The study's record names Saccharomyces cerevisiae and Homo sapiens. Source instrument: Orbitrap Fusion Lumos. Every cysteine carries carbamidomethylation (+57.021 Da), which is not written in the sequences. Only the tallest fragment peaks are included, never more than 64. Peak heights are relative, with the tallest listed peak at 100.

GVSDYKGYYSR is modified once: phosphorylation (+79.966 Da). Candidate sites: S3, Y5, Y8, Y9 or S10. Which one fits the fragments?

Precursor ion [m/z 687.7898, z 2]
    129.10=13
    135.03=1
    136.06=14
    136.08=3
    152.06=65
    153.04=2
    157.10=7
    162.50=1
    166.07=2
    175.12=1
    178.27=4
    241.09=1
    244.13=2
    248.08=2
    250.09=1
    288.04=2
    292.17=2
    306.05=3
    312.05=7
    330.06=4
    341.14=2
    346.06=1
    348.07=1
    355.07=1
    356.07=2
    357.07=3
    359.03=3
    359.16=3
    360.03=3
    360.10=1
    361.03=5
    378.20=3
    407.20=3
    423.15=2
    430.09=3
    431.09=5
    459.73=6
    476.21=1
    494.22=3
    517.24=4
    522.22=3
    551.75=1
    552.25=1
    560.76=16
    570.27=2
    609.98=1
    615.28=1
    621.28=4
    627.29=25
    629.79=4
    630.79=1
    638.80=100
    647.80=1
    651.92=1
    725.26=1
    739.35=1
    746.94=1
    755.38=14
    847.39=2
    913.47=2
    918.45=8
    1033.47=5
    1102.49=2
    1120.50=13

The assignment to S10 agrees with b9(2+) at 517.24 and b9 at 1033.47, while the assignment to Y9 does not. Agreement with b9(2+) at 517.24 and b9 at 1033.47 is found for S10 but not for Y8. Modification at S10 explains b9(2+) at 517.24, b5 at 522.22 and b9 at 1033.47; modification at Y5 does not. Position of the modification: S10. Written out: GVSDYKGYYS[Phospho]R.

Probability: 99%
Marked peaks: 129.10 is a2, 136.08 is immonium Y, 157.10 is b2, 175.12 is y1, 244.13 is b3, 292.17 is int. YK, 341.14 is b4-H2O, 359.16 is b4, 378.20 is y6-H3PO4(2+), 407.20 is y3-H3PO4, 459.73 is y7-H3PO4(2+), 494.22 is a5, 517.24 is b9(2+), 522.22 is b5, 551.75 is b10-H3PO4(2+), 552.25 is b10-H3PO4(2+) iso1, 560.76 is y9-H3PO4(2+), 570.27 is y4-H3PO4, 627.29 is y5-H3PO4, 638.80 is p-H3PO4(2+), 725.26 is y5, 755.38 is y6-H3PO4, 918.45 is y7-H3PO4, 1033.47 is b9, 1102.49 is b10-H3PO4, 1120.50 is y9-H3PO4